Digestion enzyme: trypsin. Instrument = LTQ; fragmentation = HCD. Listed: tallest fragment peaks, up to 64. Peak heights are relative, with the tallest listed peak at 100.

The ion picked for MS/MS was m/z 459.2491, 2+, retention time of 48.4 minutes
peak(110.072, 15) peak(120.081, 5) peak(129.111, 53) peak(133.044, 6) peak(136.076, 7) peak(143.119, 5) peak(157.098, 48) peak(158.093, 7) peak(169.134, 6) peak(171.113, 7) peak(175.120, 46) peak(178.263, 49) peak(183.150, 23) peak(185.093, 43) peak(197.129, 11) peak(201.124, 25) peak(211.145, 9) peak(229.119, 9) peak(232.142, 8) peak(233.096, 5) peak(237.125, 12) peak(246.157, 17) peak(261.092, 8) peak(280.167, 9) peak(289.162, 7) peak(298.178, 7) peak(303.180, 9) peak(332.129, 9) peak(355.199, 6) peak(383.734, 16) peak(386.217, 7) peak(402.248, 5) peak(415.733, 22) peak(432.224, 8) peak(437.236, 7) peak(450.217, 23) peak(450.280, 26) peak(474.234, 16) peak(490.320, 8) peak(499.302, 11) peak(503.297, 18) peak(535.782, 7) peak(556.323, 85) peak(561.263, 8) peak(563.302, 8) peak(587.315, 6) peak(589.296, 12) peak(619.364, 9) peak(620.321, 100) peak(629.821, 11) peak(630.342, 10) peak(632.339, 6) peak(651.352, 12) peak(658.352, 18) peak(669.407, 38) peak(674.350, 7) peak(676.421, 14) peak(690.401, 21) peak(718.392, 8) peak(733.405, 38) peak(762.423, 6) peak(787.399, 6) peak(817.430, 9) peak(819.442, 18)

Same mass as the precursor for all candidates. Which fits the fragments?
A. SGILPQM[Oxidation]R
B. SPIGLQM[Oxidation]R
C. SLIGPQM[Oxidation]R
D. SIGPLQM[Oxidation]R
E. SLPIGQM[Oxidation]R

SPIGLQM[Oxidation]R, choice B. Count of matched b and y ions: 3 for A, 9 for B, 4 for C, 6 for D and 6 for E.

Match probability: 99%
Marked peaks: a2+ 157.098, y1-NH3+ 158.093, y1+ 175.120, b2+ 185.093, b3-H2O+ 280.167, b3+ 298.178, b4+ 355.199, y7-CH4SO++ 383.734, y3-CH4SO+ 386.217, y7++ 415.733, y3+ 450.217, y4-CH4SO+ 499.302, y5-CH4SO+ 556.323, y4+ 563.302, y5+ 620.321, y6-CH4SO+ 669.407, y6+ 733.405